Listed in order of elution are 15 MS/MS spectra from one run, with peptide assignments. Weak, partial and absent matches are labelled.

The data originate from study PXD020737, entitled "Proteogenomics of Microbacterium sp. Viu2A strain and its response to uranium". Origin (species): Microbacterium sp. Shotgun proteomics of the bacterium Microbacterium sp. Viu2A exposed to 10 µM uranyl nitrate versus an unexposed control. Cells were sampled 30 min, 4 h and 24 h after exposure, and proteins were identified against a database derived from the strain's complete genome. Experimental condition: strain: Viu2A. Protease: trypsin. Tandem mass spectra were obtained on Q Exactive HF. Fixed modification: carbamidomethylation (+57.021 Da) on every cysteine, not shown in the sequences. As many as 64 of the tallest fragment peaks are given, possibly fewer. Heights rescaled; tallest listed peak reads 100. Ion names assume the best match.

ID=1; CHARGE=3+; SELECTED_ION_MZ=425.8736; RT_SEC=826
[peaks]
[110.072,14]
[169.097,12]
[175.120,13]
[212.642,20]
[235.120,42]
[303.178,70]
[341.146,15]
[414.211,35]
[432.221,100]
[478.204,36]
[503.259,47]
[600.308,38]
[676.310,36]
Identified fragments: 175.120 [y1+ +R] | 303.178 [y3+ +GA] | 432.221 [y4+ +E] | 503.259 [y5+ +A] | 600.308 [y6+ +P] | 676.310 [b6+] | 414.211 [y4-H2O+] | 169.097 [int(PA)] | 235.120 [int(PH)] | 341.146 [int(PQD)] | 478.204 [int(HPQD)] | 110.072 [imm(H)]
Peptide call: TPHPQDPAEGAR - 0.90
Chemical formula: C53H82N18O19
Bonds covered: 5 of 11

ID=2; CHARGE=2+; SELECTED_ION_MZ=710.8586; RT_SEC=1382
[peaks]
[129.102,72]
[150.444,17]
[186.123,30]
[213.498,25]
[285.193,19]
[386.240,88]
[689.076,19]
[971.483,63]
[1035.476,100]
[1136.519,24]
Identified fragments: 1035.476 [y9+] | 1136.519 [y10+ +T] | 285.193 [b3+ +VGK] | 386.240 [b4+ +T] | 971.483 [y9-CH4SO+] | 129.102 [a2+] | 186.123 [int(GK)]
Peptide call: VGKTPSETADLM[Oxidation]R - 0.60; alternatively none of these - 0.40

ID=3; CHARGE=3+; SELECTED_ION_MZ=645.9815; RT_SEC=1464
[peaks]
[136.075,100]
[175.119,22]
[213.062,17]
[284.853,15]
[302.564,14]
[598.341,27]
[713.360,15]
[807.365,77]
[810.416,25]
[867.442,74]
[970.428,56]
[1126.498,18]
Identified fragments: 175.119 [y1+ +R] | 598.341 [y5+] | 713.360 [y6+ +D] | 810.416 [y7+ +P] | 867.442 [y8+ +G] | 807.365 [b7+] | 970.428 [b8+ +Y] | 1126.498 [b10+ +VG] | 136.075 [imm(Y)]
Peptide call: YREGDSVYVGPDGKTHR - 0.90
Chemical formula: C83H126N26O28
Bonds covered: 7 of 16

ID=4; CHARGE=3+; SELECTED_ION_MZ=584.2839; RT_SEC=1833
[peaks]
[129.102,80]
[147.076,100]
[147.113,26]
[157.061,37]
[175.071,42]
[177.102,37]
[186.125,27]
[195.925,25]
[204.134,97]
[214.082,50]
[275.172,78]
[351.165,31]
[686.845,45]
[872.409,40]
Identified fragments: 147.113 [y1+ +K] | 204.134 [y2+ +G] | 275.172 [y3+ +A] | 872.409 [y9+] | 686.845 [y14++] | 175.071 [b2+ +SS] | 129.102 [y1-H2O+] | 186.125 [y2-H2O+] | 157.061 [b2-H2O+] | 214.082 [b3-H2O+] | 147.076 [a2+]
Peptide call: SSGFSASRVPADENAAGK - 0.90
Chemical formula: C72H115N23O28
Bonds covered: 6 of 17

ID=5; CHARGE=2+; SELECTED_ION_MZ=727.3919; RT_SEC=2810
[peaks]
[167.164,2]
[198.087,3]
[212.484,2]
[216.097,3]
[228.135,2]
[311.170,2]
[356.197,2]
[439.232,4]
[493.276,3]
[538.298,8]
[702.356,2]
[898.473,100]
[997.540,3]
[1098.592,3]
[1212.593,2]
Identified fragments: 702.356 [y7+] | 898.473 [y9+ +PV] | 997.540 [y10+ +V] | 1098.592 [y11+ +T] | 356.197 [b4+] | 439.232 [b5-H2O+] | 538.298 [b6-H2O+] | 198.087 [int(NT-H2O)] | 216.097 [int(NT)] | 228.135 [int(IN)]
Peptide call: AGINTVPVGQAEAAR - 0.90
Chemical formula: C61H104N20O21
Bonds covered: 4 of 14

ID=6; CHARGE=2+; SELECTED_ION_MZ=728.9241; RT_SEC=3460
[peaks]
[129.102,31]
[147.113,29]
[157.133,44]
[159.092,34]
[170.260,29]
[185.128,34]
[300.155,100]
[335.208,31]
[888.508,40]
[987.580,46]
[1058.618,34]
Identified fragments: 147.113 [y1+ +K] | 888.508 [y9+] | 987.580 [y10+ +V] | 1058.618 [y11+ +A] | 185.128 [b2+ +AI] | 300.155 [b3+ +D] | 129.102 [y1-H2O+] | 157.133 [a2+]
Peptide call: AIDVAVKDATLAAAK - 0.90
Chemical formula: C64H113N17O21
Bonds covered: 6 of 14

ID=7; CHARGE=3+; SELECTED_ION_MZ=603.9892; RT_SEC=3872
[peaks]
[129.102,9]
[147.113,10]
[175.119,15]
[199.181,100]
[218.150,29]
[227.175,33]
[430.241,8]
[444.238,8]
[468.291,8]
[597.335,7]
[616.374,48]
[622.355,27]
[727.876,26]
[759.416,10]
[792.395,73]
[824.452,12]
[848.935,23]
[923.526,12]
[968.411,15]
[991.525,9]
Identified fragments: 175.119 [y1+ +R] | 616.374 [y6+] | 991.525 [y9+ +PYD] | 727.876 [y13++] | 792.395 [y14++ +E] | 848.935 [y15++ +L] | 227.175 [b2+ +IL] | 199.181 [a2+]
Peptide call: ILEGYRSPYDATVVAR - 0.90
Chemical formula: C81H128N22O25
Bonds covered: 6 of 15

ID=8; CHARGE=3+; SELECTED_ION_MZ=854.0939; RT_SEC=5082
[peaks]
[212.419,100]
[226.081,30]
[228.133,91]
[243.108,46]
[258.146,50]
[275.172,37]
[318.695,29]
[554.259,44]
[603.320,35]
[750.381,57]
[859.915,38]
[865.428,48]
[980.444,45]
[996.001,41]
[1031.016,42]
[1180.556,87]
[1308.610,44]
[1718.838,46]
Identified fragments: 275.172 [y3+ +GAK] | 603.320 [y6+ +GRD] | 750.381 [y7+ +F] | 865.428 [y8+ +D] | 980.444 [y9+ +D] | 1180.556 [y11+ +TV] | 1308.610 [y12+ +Q] | 1718.838 [y16+] | 859.915 [y16++] | 1031.016 [y20++] | 258.146 [b3+ +SAV] | 554.259 [b6-NH3+] | 228.133 [int(VQ)] | 243.108 [int(QN)]
Peptide call: SAVQNAGLTPEAIQTVDDFGRDGAK - 0.90
Chemical formula: C108H174N32O40
Bonds covered: 10 of 24

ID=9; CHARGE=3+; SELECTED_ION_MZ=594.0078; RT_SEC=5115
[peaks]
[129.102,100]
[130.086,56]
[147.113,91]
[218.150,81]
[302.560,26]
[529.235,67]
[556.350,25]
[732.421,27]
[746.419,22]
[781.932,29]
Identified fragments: 147.113 [y1+ +K] | 218.150 [y2+ +A] | 556.350 [y6+] | 529.235 [b5+] | 746.419 [b14++] | 781.932 [b15++ +A] | 129.102 [y1-H2O+] | 130.086 [y1-NH3+]
Peptide call: RAGEDALRELIPGLAAK - 0.90
Chemical formula: C77H134N24O24
Bonds covered: 5 of 16

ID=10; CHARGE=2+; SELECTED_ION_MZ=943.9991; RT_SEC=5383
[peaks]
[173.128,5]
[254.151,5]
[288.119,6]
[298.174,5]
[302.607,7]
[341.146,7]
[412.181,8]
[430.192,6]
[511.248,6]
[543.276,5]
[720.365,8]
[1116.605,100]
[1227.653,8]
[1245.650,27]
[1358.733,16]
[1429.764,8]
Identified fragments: 720.365 [y6+] | 1116.605 [y10+] | 1245.650 [y11+ +E] | 1358.733 [y12+ +L] | 1429.764 [y13+ +A] | 254.151 [b3-H2O+] | 511.248 [b6-H2O+] | 173.128 [a2+] | 288.119 [int(TAD)] | 298.174 [int(PSL)]
Peptide call: VTADAALEPSLVTNATWK - 0.90
Chemical formula: C84H135N21O28
Bonds covered: 5 of 17

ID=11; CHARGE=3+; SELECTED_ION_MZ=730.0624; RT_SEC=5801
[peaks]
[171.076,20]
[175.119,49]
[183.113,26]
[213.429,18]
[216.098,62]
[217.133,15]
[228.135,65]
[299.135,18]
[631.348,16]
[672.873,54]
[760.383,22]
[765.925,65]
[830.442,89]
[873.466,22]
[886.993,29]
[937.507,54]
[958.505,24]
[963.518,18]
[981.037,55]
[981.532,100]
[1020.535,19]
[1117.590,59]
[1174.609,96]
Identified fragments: 175.119 [y1+ +R] | 672.873 [y14++] | 765.925 [y16++ +SV] | 830.442 [y17++ +E] | 886.993 [y18++ +L] | 937.507 [y19++ +T] | 981.037 [y20++ +S] | 228.135 [b3+ +GAV] | 958.505 [y10-NH3+] | 981.532 [y20++ M+1]
Peptide call: GAVSTLESVAQAVGGSSATALRR - 0.90
Chemical formula: C90H158N30O33
Bonds covered: 7 of 22
Looks chimeric with: SGAAGPFLEDVLER/2 at m/z 730.87, with 216.098 [b3+] | 760.383 [y6+] | 873.466 [y7+] | 1020.535 [y8+] | 1117.590 [y9+] | 1174.609 [y10+]

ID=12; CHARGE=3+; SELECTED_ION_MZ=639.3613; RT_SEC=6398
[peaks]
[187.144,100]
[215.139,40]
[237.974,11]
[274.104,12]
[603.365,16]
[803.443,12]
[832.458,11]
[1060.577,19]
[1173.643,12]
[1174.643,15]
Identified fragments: 832.458 [y7+] | 1060.577 [y9+ +DL] | 1173.643 [y10+ +L] | 215.139 [b2+ +TL] | 187.144 [a2+] | 1174.643 [y10+ M+1]
Peptide call: TLVAGSTILDLALDETRK - 0.60; alternatively none of these - 0.40

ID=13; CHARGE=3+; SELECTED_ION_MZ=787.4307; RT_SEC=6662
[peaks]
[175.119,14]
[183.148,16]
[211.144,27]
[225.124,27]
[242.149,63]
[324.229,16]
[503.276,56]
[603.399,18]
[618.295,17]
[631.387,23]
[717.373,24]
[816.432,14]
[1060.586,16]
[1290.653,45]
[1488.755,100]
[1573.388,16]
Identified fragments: 175.119 [y1+ +R] | 503.276 [y4+ +AWA] | 618.295 [y5+ +D] | 717.373 [y6+ +V] | 816.432 [y7+ +V] | 1290.653 [y11+] | 1488.755 [y13+ +PT] | 242.149 [b2+ +IQ] | 225.124 [b2-NH3+] | 211.144 [int(PL)] | 324.229 [int(PLL)]
Peptide call: IQPLLIGHPTPETFVVDAWAR - 0.90
Chemical formula: C111H170N28O29
Bonds covered: 8 of 20

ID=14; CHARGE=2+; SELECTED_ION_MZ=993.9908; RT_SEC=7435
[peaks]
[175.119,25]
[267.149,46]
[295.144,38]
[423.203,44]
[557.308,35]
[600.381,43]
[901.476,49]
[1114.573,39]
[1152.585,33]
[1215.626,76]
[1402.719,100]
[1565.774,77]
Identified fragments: 175.119 [y1+ +R] | 600.381 [y6+] | 901.476 [y9+ +DAD] | 1114.573 [y11+ +NV] | 1215.626 [y12+ +T] | 295.144 [b2+ +FF] | 423.203 [b3+ +Q] | 267.149 [a2+]
Peptide call: FFQYWTNVDADLGAALR - 0.90
Chemical formula: C93H131N23O26
Bonds covered: 7 of 16

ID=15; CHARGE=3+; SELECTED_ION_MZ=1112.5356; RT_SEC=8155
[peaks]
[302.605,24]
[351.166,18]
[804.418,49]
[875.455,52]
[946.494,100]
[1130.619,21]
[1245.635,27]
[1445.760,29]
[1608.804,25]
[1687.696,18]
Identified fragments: 804.418 [y8+] | 875.455 [y9+ +A] | 946.494 [y10+ +A] | 1130.619 [y12+ +AI] | 1245.635 [y13+ +D] | 1445.760 [y15+ +SL] | 1608.804 [y16+ +Y]
Peptide call: EGVTFADGSTFGSEDVKYSLDAIAAEATAAVSR - 0.60; alternatively none of these - 0.40